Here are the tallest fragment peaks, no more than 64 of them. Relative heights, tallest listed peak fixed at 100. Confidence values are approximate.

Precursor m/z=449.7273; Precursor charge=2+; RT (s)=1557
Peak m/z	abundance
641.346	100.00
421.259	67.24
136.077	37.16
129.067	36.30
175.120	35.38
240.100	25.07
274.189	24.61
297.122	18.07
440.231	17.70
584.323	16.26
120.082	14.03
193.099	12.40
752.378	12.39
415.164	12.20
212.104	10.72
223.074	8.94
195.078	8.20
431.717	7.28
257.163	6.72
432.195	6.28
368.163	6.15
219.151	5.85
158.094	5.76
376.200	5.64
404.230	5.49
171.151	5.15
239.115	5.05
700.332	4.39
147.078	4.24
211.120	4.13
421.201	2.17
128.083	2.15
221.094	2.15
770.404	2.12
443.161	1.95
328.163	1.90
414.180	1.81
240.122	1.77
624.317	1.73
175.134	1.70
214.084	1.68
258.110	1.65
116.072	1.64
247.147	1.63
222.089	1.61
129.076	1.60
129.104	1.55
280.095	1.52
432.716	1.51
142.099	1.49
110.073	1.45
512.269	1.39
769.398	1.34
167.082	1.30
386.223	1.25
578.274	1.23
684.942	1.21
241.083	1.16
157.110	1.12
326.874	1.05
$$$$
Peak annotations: F immonium (120.082); Y immonium (136.077); y1-H2O (157.110); y1-NH3 (158.094); y1 (175.120); internal GY-CO (193.099); internal FV-CO (219.151); internal GY (221.094); b2-H2O (240.100); b2-NH3 (241.083); internal FV (247.147); y2-NH3 (257.163); b2 (258.110); y2 (274.189); b3-H2O (297.122); internal GYF (368.163); y3-NH3 (404.230); y3 (421.259); y4 (584.323); y5-NH3 (624.317); y5 (641.346); y6-NH3 (752.378); y6 (769.398)
Peptide candidates:
1. Q[Deamidated]QGYFVR - 95%
2. QQ[Deamidated]GYFVR - 5%
The site of the modification is ambiguous.
Modified residues: deamidation on Q1 | Molecular formula: C41H59N11O12 | Precursor error: +6.2 ppm | Intensity explained: 70% | Bond coverage: 6 of 6 | Source protein: Perilipin-5 (PLIN5, Q00G26) | Protein positions: 194-200 | Observed mass: 897.440 Da | Order taken from the database: none

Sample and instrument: Species: Homo sapiens. Enzyme used for proteolysis: trypsin. Fragmentation: HCD.